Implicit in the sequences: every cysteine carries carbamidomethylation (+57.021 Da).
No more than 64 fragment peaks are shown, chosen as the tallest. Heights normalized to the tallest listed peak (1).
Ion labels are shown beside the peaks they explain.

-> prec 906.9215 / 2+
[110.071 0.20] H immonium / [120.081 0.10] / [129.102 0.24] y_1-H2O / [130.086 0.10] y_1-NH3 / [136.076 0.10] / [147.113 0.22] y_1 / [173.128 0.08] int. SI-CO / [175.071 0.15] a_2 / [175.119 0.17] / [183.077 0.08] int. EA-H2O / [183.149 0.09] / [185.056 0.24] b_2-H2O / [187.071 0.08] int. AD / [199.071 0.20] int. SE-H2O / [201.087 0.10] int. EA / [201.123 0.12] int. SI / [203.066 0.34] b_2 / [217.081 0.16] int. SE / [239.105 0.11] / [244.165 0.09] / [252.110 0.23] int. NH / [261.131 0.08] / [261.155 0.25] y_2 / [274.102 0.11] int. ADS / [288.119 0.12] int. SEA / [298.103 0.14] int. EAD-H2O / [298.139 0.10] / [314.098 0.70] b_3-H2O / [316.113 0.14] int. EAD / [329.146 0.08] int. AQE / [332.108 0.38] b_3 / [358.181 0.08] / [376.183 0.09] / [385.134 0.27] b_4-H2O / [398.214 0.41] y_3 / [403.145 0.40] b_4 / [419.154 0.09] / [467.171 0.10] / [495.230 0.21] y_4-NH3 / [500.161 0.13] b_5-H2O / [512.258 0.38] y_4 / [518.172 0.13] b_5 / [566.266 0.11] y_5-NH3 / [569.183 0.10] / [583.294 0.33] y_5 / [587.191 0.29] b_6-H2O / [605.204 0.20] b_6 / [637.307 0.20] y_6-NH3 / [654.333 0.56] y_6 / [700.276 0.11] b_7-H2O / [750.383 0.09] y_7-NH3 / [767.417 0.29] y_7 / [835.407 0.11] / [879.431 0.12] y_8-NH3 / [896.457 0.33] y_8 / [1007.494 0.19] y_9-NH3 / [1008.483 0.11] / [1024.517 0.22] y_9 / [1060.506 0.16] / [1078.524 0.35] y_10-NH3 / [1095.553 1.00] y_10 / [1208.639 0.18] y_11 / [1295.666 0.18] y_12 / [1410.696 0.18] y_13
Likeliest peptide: DSEADSIAQEIAANHNK
Certainty: high, 99%
Modified residues: none
Monoisotopic mass: 1811.8286 Da
Precursor mass error: -0.1 ppm
Bonds covered: 15 of 16
Source protein: Uncharacterized protein LOC118271346 isoform X1 (LOC118271346, A0A9R0D7D8)
Residues: 1158-1174
Species: Spodoptera frugiperda
Order not fixed by the main ion series: D1-S2

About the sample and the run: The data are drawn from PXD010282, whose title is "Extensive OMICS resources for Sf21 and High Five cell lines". The study covers Spodoptera frugiperda and Trichoplusia ni. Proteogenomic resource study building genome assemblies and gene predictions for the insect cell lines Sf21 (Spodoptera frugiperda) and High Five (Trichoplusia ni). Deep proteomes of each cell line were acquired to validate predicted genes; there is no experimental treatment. Recorded for this sample: strain: Sf21; material: cells; extract: tryptic peptides, high pH reversed-phase prefractionated; method: MaxQuant Andromeda peak list, HCD FTMS. Protein digestion was performed with trypsin. Charge deconvolution was applied to those fragments whose charge was readable.